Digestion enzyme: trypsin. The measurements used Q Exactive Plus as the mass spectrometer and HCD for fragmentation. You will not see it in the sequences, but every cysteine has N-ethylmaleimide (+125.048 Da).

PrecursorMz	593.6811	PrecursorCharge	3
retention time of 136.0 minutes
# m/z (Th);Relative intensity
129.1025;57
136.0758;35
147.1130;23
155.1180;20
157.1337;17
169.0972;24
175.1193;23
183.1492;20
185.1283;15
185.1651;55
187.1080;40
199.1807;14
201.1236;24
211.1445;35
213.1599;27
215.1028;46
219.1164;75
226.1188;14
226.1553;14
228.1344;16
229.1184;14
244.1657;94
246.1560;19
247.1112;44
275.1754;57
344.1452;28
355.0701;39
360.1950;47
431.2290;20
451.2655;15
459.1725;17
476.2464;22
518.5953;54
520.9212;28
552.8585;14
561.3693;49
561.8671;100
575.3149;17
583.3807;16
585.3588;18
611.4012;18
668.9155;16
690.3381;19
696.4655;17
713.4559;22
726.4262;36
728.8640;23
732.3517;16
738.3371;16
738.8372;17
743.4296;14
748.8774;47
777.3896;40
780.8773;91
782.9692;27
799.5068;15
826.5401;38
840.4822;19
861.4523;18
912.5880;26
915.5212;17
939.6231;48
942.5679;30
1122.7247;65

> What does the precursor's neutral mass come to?
Taking the proton mass 1.00728 off the m/z and then multiplying by 3 gives 1778.021 Da.

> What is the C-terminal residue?
The residue is lysine (K).

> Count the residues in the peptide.
Length: 16 residues.

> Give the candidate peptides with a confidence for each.
VDIDDVPILEGKPIKK (confident)

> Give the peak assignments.
y1-H2O 129.1025; y1 147.1130; a2 187.1080; b2 215.1028; internal DID 344.1452; internal DIDD 459.1725; y10-H2O^2+ 552.8585; y10^2+ 561.8671; y11^2+ 611.4012; y12^2+ 668.9155; y13^2+ 726.4262; y14^2+ 782.9692; y7 799.5068; y15^2+ 840.4822; y8 912.5880; y10 1122.7247

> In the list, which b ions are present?
b2.

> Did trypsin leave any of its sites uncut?
1 missed: after K15.

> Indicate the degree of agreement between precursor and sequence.
The error is +1.4 ppm relative to the theoretical m/z of 593.6803.